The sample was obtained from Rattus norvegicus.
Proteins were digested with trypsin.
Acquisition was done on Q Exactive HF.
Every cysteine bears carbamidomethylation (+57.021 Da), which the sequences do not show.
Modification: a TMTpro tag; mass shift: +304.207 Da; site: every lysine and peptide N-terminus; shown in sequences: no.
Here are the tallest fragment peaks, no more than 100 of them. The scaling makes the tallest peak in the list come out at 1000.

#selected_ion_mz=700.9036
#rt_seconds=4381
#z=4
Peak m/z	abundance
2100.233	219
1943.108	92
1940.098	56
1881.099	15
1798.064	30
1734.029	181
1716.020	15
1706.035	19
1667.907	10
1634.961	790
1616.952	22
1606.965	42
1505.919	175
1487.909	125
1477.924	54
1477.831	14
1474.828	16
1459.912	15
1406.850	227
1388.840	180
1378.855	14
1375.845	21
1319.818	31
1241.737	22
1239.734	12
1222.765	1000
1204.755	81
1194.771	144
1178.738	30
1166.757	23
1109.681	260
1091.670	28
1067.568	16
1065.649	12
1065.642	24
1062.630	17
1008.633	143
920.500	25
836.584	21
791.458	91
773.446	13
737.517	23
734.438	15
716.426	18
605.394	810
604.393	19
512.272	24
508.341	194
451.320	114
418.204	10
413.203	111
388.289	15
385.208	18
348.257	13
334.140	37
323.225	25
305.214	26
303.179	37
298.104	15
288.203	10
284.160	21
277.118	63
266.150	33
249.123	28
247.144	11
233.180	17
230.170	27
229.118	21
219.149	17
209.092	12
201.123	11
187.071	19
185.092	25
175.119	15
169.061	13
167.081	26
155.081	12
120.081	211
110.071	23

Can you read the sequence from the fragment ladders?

The 4+ precursor at m/z 700.9036 corresponds to a neutral mass of 2799.585 Da.

With water plus a proton (19.018) as the starting point, the y ladder from the C-terminus reads:
y1 451.320: +432.302 = K(+304.21)
y2 508.341: +57.021 = G
y3 605.394: +97.053 = P
y4 734.438: +129.044 = E
y5 791.458: +57.020 = G
y6 920.500: +129.042 = E
y7 1067.568: +147.068 = F
Mass difference, last y ion to MH+: 1733.02 = an unresolved gap

b ions read from the N-terminal end; the starting point is a proton (1.007):
b1 737.517: +736.510 = K(+304.21) with the terminal +304.21
b2 836.584: +99.067 = V
b4 1008.633: +172.049 = a gap that fits D + G (order open)
b5 1109.681: +101.048 = T
b6 1222.765: +113.084 = L/I
b7 1319.818: +97.053 = P
b8 1406.850: +87.032 = S
b9 1505.919: +99.069 = V
b10 1634.961: +129.042 = E
b11 1734.029: +99.068 = V
b12 1881.099: +147.070 = F

That gives KV[172.049]TLPSVEVFEGEPGK; these steps do not settle the rest. Any L could be I.

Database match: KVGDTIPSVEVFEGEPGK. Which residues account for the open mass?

172.049 Da is GD, whose residues add up to 172.048.
The whole peptide comes to 2799.584 Da, against 2799.585 measured.

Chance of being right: 99%
Explained peaks: 1222.765 b6, 605.394 y3, 1634.961 b10, 1109.681 b5, 1406.850 b8, 120.081 immonium F, 508.341 y2, 1734.029 b11, 1388.840 b8-18, 1505.919 b9, 1194.771 a6, 1008.633 b4, 1487.909 b9-18, 451.320 y1, 413.203 internal PSVE, 791.458 y5, 1204.755 b6-18, 277.118 internal FE, 1477.924 a9, 1606.965 a10, 334.140 internal FEG, 266.150 internal PSV-18, 1319.818 b7, 249.123 internal FE-28, 1091.670 b5-18, 305.214 tag ion, 167.081 internal PS-18, 920.500 y6, 185.092 internal PS, 512.272 internal PSVEV, 737.517 b1, 1616.952 b10-18, 284.160 internal PSV, 836.584 b2, 229.118 internal VE, 1706.035 a11, 187.071 internal EG, 716.426 y4-18, 219.149 internal VF-28, 1067.568 y7, 734.438 y4, 1716.020 b11-18, 1881.099 b12, 1378.855 a8, 169.061 internal EG-18, 773.446 y5-18, 155.081 internal PG, 201.123 internal VE-28, 247.144 internal VF